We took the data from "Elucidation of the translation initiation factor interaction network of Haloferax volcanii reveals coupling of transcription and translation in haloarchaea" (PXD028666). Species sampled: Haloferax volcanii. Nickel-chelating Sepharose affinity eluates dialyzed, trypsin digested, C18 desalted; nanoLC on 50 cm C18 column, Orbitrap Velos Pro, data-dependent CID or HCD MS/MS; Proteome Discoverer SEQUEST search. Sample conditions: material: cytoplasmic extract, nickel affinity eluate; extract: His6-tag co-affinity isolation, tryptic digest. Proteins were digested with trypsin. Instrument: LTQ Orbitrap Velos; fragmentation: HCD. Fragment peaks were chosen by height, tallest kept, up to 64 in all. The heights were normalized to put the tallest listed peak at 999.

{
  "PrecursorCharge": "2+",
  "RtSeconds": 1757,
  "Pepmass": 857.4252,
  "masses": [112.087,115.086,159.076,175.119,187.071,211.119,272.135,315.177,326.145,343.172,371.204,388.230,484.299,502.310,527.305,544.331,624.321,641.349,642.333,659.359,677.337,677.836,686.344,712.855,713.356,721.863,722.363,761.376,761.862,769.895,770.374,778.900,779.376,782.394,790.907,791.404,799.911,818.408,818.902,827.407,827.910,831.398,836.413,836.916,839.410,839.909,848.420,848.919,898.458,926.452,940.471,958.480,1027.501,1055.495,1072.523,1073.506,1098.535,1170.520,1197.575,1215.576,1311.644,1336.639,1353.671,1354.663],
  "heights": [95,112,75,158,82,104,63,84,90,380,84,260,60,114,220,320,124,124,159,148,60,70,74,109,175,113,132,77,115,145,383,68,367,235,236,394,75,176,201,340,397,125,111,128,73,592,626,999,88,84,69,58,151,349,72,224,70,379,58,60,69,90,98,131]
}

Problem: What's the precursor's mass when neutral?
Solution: From (m/z − 1.00728) × 2 we get 1712.836 Da.

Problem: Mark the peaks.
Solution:
  175.119 y1+ +R
  388.230 y3+ +VN
  544.331 y4+ +R
  659.359 y5+ +N(+0.98)
  686.344 y12++
  799.911 y14++ +AR
  187.071 b2+ +DA
  343.172 b3+ +R
  926.452 b9+
  1055.495 b10+ +E
  1170.520 b11+ +N(+0.98)
  770.374 b14++ +RVN
  272.135 y2-NH3+
  371.204 y3-NH3+
  527.305 y4-NH3+
  642.333 y5-NH3+
  1353.671 y12-H2O+
  1354.663 y12-NH3+
  677.337 y12-H2O++
  677.836 y12-NH3++
  790.907 y14-H2O++
  791.404 y14-NH3++
  326.145 b3-NH3+
  761.862 b14-NH3++
  159.076 a2+
  315.177 a3+
  898.458 a9+
  1027.501 a10+
  848.420 parent-H2O++
  848.919 parent-NH3++
  112.087 imm R-NH3

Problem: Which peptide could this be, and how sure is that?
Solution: DARPNMAAVEN(+0.98)RVNR (confidence 99%)

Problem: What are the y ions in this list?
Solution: y1, y3, y4, y5, y12 and y14.

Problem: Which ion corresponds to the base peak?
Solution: The peak at m/z 848.919 is assigned to parent-NH3++, which represents the whole peptide after loss of ammonia.

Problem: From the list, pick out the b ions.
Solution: b2, b3, b9, b10, b11 and b14.

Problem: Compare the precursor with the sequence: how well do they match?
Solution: m/z calculated: 857.4261. Resulting error: -1.1 ppm.